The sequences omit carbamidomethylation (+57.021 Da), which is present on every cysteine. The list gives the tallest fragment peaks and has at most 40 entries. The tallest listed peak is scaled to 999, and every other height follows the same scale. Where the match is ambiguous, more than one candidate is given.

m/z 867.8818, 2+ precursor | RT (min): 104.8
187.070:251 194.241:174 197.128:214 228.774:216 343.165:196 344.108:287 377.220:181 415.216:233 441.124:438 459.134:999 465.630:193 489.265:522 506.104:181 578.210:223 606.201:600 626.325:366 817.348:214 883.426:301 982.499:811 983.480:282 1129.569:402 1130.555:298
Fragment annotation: y6 626.325; y8 883.426; y9 982.499; y10 1129.569; b3 344.108; b4 459.134; b5 606.201; b4-H2O 441.124; a2 187.070; a5 578.210
Top candidate: (+27.99)-EGEDFFVQEGGEVHK, 35%

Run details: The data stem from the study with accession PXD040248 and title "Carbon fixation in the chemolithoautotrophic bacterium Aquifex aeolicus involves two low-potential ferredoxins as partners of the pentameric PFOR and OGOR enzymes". Sample source (organism): Aquifex aeolicus. The sample: strain: VF5; material: cells; medium: SME mineral medium with thiosulfate under H2/CO2; time: late exponential phase; extract: total protein extract (5% SDS), S-Trap digestion. The digest was prepared with trypsin. Note that the data were acquired on Q Exactive with HCD fragmentation.